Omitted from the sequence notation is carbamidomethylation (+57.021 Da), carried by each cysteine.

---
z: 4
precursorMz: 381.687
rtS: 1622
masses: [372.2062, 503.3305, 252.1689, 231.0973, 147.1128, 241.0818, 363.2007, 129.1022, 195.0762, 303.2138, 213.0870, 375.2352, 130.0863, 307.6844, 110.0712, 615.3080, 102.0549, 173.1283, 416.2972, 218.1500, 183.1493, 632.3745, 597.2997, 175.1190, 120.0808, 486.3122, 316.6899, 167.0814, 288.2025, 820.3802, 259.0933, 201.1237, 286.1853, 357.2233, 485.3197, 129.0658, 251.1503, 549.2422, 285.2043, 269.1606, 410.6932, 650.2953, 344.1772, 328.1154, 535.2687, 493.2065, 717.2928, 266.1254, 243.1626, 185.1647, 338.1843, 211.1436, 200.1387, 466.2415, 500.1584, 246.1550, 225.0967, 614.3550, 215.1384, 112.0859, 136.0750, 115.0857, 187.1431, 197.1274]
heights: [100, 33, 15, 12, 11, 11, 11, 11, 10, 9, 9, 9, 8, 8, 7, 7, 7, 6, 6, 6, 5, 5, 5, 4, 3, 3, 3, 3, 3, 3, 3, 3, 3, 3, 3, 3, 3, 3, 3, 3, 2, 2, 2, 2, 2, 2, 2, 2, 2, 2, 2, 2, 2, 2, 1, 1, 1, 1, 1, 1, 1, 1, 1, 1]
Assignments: y_1+ (147.11) | y_2+ (218.15) | y_4+ (493.21) | y_6+ (717.29) | b_2+ (201.12) | b_3+ (338.18) | b_4+ (466.24) | y_1-H2O+ (129.10) | y_1-NH3+ (130.09) | y_2-H2O+ (200.14) | a_2+ (173.13) | immonium E (102.05) | immonium H (110.07)
Call: SLHQVEISHCDAK [fairly confident]
Mods: only the fixed ones
Calculated monoisotopic mass: 1522.7198 Da
Matched intensity: 17%
Bond coverage: 7 of 12
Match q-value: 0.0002
Precursor neutral mass: 1522.719 Da

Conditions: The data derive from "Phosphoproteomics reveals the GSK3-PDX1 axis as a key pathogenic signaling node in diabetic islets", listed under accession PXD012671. Species listed for the study: Homo sapiens and Mus musculus. Experimental condition: material: pancreatic islets. Proteolysis was carried out with trypsin. Spectra were recorded on Q Exactive using HCD fragmentation.